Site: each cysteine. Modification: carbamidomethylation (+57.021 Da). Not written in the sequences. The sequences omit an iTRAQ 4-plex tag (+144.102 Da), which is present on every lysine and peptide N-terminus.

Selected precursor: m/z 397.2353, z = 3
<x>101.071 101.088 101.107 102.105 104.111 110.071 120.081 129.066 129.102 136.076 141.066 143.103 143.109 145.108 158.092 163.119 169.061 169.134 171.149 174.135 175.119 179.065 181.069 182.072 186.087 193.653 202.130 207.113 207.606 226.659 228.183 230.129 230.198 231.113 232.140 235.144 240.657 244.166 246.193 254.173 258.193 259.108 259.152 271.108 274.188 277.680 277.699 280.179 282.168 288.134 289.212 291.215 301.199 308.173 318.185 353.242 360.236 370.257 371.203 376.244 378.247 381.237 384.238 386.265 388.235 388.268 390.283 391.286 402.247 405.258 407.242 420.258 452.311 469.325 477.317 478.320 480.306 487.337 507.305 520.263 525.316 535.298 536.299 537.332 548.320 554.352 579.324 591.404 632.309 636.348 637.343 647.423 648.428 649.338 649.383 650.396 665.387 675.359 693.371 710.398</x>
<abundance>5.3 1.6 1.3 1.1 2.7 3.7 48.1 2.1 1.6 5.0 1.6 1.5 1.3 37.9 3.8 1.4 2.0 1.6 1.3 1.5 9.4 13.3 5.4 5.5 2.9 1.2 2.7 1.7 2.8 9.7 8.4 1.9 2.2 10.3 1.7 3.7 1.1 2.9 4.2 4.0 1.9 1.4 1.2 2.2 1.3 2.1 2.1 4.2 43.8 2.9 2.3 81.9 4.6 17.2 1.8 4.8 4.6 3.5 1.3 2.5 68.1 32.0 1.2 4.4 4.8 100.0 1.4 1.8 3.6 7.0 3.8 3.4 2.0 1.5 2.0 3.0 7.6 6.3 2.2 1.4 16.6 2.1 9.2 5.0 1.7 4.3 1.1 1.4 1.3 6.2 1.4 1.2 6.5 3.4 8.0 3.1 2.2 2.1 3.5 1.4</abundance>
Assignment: HVVGQFSK
Confidence: 99%
Modifications: only the fixed ones; Chemical formula: C49[13C]6H88N14[15N]2O13; Error: -1.5 ppm; Source protein: Sperm-associated antigen 6 (Spag6, Q9JLI7); Position in protein: 431-438; Taxon: Mus musculus; Precursor neutral mass: 1188.684 Da; Residues whose order the peaks leave open: none
Labelled peaks:
- 291.215: y_1
- 378.247: y_2
- 120.081: imm. F
- 282.168: b_1
- 145.108: tag ion
- 381.237: b_2
- 525.316: y_3
- 480.306: b_3
- 636.348: y_4-NH3
- 101.071: imm. Q
- 537.332: b_4
- 353.242: a_2
- 360.236: y_2-H2O
- 254.173: a_1
- 158.092: internal-GQ-CO
- 110.071: imm. H
- 693.371: y_5-NH3
- 186.087: internal-GQ
- 507.305: y_3-H2O
- 665.387: b_5
- 452.311: a_3
- 318.185: y_4-H2O++
- 710.398: y_5
- 274.188: y_1-NH3
- 240.657: b_3++

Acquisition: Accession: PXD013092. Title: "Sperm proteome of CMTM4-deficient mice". Species: Mus musculus. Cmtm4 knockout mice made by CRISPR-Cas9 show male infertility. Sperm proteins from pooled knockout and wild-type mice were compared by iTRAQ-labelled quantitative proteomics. Recorded for this sample: material: sperm; itraq mix: Cmtm4 knockout and wild type. The enzyme used for digestion was trypsin. Which instrument? Q Exactive.